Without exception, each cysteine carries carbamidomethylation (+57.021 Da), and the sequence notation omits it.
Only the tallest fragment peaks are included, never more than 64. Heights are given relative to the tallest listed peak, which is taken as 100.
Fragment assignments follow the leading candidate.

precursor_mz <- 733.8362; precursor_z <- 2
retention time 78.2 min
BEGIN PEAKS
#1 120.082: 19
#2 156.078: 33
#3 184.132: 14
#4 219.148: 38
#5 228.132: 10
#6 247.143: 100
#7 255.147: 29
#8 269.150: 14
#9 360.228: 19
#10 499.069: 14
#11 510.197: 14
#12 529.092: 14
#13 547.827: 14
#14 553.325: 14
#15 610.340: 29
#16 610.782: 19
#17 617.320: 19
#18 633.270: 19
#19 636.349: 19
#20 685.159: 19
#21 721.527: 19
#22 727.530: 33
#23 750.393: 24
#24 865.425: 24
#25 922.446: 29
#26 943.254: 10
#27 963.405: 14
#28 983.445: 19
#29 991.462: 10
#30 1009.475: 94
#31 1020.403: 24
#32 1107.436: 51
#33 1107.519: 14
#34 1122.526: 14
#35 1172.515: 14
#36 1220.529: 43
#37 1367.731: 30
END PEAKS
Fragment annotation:
120.082	F immonium
156.078	y1+
219.148	a2+
247.143	b2+
255.147	y2+
360.228	b3+
610.340	y6+
750.393	y8-H3PO4+
865.425	y9-H3PO4+
922.446	y10-H3PO4+
963.405	y9+
1009.475	y11-H3PO4+
1020.403	y10+
1107.436	y11+
1220.529	y12+
Call: VFLSGDS[Phospho]AGANIVH 99%
Modified residues: phosphorylation on S7 | Formula: C61H96N17O23P | Theoretical neutral mass: 1465.6603 Da | Precursor error: -1.6 ppm | Intensity explained: 61% | Backbone bonds with an ion: 7 of 13 | Specificity: one end was not made by the enzyme

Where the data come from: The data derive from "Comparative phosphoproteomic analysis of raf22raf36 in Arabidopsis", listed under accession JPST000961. This sample is of Arabidopsis thaliana origin. The digesting enzyme was trypsin. What were the spectra measured on? TripleTOF 5600.